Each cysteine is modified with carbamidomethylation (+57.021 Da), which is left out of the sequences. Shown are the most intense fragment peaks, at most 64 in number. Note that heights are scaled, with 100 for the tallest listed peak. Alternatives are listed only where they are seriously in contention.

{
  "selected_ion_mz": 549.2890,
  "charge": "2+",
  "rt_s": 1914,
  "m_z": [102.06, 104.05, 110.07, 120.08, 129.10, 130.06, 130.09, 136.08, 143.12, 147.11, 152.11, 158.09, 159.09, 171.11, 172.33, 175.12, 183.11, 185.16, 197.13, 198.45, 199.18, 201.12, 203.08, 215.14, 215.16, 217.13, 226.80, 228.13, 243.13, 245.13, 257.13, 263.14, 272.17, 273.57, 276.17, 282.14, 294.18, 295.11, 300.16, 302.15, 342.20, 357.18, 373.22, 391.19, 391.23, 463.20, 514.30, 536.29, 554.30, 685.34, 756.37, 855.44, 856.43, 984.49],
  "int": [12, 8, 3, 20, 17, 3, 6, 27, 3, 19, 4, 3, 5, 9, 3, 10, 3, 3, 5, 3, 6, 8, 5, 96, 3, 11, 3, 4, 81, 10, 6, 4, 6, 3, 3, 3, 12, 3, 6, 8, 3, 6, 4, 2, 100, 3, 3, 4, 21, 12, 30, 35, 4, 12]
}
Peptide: LEVAMYPFK (prob. 0.99)
Molecular formula: C53H80N10O13S | Theoretical neutral mass: 1096.5627 Da | Bonds covered: 8 of 8 | Protein: Selenoprotein N (SELENON, Q9NZV5) | Location: 418-426 | Taxon: Homo sapiens | Neutral mass: 1096.563 Da | Residues whose order the peaks leave open: none
Interpreted peaks: y3 at 391.23, a2 at 215.14, b2 at 243.13, y7 at 855.44, y6 at 756.37, imm(Y) at 136.08, y4 at 554.30, imm(F) at 120.08, y1 at 147.11, y1-18 at 129.10, imm(E) at 102.06, y2 at 294.18, y5 at 685.34, y8 at 984.49, internal PF-28 at 217.13, internal PF at 245.13, internal VA at 171.11, imm(M) at 104.05, internal VAM at 302.15, y1-17 at 130.09, internal EVA at 300.16, internal AM at 203.08, y3-18 at 373.22, y4-18 at 536.29, internal VA-28 at 143.12, internal EVA-18 at 282.14, internal MY at 295.11, b3 at 342.20, internal AMYP at 463.20, y2-18 at 276.17

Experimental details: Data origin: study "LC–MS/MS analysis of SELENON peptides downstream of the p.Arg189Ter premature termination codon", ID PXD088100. Organism(s): Homo sapiens. The protein sample was treated with trypsin for digestion. Instrument = Q Exactive; fragmentation = HCD.